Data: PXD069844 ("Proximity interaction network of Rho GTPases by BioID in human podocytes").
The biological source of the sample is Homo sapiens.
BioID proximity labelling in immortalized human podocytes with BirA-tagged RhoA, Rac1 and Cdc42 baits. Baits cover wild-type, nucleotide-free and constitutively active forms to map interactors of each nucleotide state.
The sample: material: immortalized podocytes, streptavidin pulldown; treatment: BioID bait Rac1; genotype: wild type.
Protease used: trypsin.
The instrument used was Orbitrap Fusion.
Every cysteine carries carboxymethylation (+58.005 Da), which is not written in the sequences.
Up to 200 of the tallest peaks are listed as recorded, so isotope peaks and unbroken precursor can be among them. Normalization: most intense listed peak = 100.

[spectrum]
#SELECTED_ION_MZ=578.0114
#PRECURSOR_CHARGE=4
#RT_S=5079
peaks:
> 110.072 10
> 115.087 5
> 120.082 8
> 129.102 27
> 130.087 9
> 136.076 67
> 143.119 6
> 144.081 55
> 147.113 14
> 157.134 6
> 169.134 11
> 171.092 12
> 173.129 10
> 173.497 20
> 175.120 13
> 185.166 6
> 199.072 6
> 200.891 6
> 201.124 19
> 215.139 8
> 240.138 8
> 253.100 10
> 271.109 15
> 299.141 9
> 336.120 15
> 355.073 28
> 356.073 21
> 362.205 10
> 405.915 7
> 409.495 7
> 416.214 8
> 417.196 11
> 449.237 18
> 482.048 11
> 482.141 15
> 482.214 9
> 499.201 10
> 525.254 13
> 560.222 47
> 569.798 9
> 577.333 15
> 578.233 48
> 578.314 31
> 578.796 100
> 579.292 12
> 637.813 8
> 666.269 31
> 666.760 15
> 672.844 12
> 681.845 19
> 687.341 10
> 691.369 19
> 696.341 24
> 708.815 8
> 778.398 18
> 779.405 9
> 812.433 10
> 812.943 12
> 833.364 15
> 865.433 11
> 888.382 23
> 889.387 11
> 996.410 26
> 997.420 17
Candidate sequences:
* KHSSDDYYYGDISSLESSQK, 90%
Mods: none | Share of listed intensity explained: 28% | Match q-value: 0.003 | From protein: HMG domain-containing protein 4 (HMGXB4, Q9UGU5) | Residues: 77-96 | Organism: Homo sapiens | Observed mass: 2308.016 Da | Order taken from the database: K1-Y8, Y9-D11, L15-E16, S18-Q19
Peak annotations:
* 147.113 = y1 +K
* 362.205 = y3 +SQ
* 449.237 = y4 +S
* 691.369 = y6 +LE
* 778.398 = y7 +S
* 865.433 = y8 +S
* 996.410 = b8
* 666.269 = b11²⁺ +YGD
* 482.214 = b12³⁺ +I
* 129.102 = y1-H2O
* 130.087 = y1-NH3
* 336.120 = int YGD
* 110.072 = H immonium
* 136.076 = Y immonium
* 779.405 = y7 13C
* 997.420 = b8 13C